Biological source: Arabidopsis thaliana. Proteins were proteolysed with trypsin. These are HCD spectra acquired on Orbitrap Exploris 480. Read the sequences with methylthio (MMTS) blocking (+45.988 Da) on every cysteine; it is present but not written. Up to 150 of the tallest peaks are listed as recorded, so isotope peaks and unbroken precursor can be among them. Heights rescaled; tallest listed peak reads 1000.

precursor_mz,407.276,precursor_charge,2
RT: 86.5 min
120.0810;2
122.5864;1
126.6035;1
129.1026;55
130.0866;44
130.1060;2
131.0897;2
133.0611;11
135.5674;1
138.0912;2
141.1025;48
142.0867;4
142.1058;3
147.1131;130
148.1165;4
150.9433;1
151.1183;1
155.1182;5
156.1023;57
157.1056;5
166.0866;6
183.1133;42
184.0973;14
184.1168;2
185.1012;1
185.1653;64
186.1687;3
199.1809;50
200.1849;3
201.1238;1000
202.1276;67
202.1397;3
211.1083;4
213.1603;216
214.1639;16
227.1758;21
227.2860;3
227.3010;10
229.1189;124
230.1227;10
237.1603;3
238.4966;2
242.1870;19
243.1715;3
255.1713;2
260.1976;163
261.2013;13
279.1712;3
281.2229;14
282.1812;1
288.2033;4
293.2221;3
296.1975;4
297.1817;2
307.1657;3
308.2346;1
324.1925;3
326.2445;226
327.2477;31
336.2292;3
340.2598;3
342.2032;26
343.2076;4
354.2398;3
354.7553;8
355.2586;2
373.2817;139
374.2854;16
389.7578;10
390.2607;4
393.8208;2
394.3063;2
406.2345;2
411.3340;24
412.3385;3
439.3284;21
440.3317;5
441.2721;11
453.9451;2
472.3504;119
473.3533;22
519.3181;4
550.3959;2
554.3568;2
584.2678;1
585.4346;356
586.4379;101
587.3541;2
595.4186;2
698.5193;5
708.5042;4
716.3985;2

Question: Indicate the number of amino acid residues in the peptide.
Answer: Residues: 7.

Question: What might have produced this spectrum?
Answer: DILVLIK
Estimated confidence: 99%
Competing matches: -

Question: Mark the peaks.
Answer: y1+ at 147.1131 | y2+ at 260.1976 | y3+ at 373.2817 | y4+ at 472.3504 | y5+ at 585.4346 | y5++ at 293.2221 | y6+ at 698.5193 | b2+ at 229.1189 | b3+ at 342.2032 | b4+ at 441.2721 | b5+ at 554.3568 | y1-H2O+ at 129.1026 | y1-NH3+ at 130.0866 | y2-H2O+ at 242.1870 | y2-NH3+ at 243.1715 | b2-H2O+ at 211.1083 | b3-H2O+ at 324.1925 | a2+ at 201.1238 | int(LV-CO) at 185.1653 | int(IL-CO) at 199.1809 | int(LV) at 213.1603 | int(IL) at 227.1758 | int(ILV) at 326.2445 | int(ILVL) at 439.3284 | y1-H2O+ M+1 at 130.1060 | y1-NH3+ M+1 at 131.0897 | y1+ M+1 at 148.1165 | int(LV-CO) M+1 at 186.1687 | int(IL-CO) M+1 at 200.1849 | a2+ M+1 at 202.1276 | int(LV) M+1 at 214.1639 | b2+ M+1 at 230.1227 | y2+ M+1 at 261.2013 | int(ILV) M+1 at 327.2477 | b3+ M+1 at 343.2076 | y3+ M+1 at 374.2854 | int(ILVL) M+1 at 440.3317 | y4+ M+1 at 473.3533 | y5+ M+1 at 586.4379

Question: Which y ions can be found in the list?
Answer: y1, y2, y3, y4, y5 and y6.

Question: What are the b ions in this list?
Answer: b2, b3, b4 and b5.

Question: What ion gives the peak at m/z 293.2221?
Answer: You are looking at y5++ at m/z 293.2221, which corresponds to the last 5 residues (LVLIK), charge 2+.

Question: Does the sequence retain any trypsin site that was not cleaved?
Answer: There are none.